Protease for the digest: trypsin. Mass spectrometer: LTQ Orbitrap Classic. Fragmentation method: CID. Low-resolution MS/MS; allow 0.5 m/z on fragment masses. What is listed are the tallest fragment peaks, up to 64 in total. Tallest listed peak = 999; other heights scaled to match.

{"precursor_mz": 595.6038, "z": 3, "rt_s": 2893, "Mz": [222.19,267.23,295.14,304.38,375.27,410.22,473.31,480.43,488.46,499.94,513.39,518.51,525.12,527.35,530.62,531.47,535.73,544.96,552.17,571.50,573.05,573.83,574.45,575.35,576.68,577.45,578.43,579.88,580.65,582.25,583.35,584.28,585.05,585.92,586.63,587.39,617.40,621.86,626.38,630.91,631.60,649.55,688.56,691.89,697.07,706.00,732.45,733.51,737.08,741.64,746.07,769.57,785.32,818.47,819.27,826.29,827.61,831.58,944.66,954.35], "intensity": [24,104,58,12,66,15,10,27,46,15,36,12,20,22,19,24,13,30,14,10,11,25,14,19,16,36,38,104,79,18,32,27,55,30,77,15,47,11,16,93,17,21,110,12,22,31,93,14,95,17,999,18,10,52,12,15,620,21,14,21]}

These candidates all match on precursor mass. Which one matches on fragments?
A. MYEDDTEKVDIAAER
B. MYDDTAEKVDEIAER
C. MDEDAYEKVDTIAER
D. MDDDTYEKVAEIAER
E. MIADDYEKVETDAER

Best fit: B

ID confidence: almost certain, 99%
Matched peaks: {"a2": 267.23, "b2": 295.14, "y3": 375.27, "y8++": 480.43, "y4": 488.46, "b4": 525.12, "b9++": 527.35, "y9++": 544.96, "b10++": 585.05, "y5": 617.40, "y11++": 630.91, "b11++": 649.55, "y12++": 688.56, "b12++": 706.00, "y6": 732.45, "y6 13C": 733.51, "y13-H2O++": 737.08, "y13++": 746.07, "y14-H2O++": 818.47, "y14++": 827.61, "y7": 831.58, "b8": 954.35}